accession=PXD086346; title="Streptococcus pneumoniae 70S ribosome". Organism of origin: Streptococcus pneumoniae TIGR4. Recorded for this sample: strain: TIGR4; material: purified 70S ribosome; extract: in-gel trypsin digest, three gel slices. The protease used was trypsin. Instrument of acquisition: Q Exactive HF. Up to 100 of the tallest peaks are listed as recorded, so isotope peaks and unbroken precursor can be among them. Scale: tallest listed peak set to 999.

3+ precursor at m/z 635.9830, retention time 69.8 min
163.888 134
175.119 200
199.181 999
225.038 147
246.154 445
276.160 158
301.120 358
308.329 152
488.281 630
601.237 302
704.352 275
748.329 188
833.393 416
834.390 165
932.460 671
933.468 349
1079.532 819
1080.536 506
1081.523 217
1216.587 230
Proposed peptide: LIDANYHFVETDIEAR
How sure: 99%
Formula: C85H128N22O28; Calculated monoisotopic mass: 1904.9268 Da; Cleavages seen: 8 of 15; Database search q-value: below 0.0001; Residues the ladder does not order: L1-Y6, T11-D12, I13-E14
Labelled peaks:
ion	m/z
y1	175.119
a2	199.181
y2	246.154
y4	488.281
y6	704.352
y7	833.393
y7 iso1	834.390
y8	932.460
y8 iso1	933.468
y9	1079.532
y9 iso1	1080.536
y10	1216.587